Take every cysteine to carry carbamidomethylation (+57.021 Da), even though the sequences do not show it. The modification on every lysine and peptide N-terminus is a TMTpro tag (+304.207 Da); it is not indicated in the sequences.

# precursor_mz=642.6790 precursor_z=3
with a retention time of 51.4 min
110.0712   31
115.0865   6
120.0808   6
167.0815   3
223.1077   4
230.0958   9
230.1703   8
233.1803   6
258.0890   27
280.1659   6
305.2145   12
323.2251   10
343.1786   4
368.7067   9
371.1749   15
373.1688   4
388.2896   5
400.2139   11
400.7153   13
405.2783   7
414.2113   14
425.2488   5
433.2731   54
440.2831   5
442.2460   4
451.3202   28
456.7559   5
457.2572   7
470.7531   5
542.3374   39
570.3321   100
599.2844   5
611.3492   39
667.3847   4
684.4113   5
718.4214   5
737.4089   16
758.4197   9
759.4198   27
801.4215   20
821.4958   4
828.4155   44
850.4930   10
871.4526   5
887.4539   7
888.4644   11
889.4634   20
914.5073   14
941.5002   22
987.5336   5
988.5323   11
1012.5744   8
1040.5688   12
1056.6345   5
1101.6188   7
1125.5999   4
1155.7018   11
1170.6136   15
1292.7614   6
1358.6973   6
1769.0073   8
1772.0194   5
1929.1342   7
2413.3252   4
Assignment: QHPCLVEFCK
Posterior probability: 0.99
Mods: only the fixed ones; Bond coverage: 9 of 9; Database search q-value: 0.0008; Observed mass: 1925.015 Da
Assignments: 570.3321 -> b2 | 433.2731 -> b1 | 542.3374 -> a2 | 611.3492 -> y2 | 110.0712 -> imm(H) | 451.3202 -> y1 | 258.0890 -> internal PC | 371.1749 -> internal PCL | 414.2113 -> b4(2+) | 305.2145 -> intact tag | 230.0958 -> internal PC-CO | 758.4197 -> y3 | 405.2783 -> a1 | 887.4539 -> y4 | 120.0808 -> imm(F) | 599.2844 -> internal PCLVE | 470.7531 -> b5(2+) | 667.3847 -> b3

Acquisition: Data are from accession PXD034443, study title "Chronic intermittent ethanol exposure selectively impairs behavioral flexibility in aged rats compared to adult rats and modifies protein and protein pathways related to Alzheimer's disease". The sample was taken from Rattus norvegicus. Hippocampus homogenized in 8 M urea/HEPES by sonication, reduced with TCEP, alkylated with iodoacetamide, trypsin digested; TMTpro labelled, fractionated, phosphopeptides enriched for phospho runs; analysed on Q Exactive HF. The sample: material: hippocampus; time: aged (70 weeks old at start); tmt mix: ethanol gavage and water gavage rats; fraction: 6. The proteins were cleaved with trypsin. Measurements were performed with Q Exactive HF as the instrument.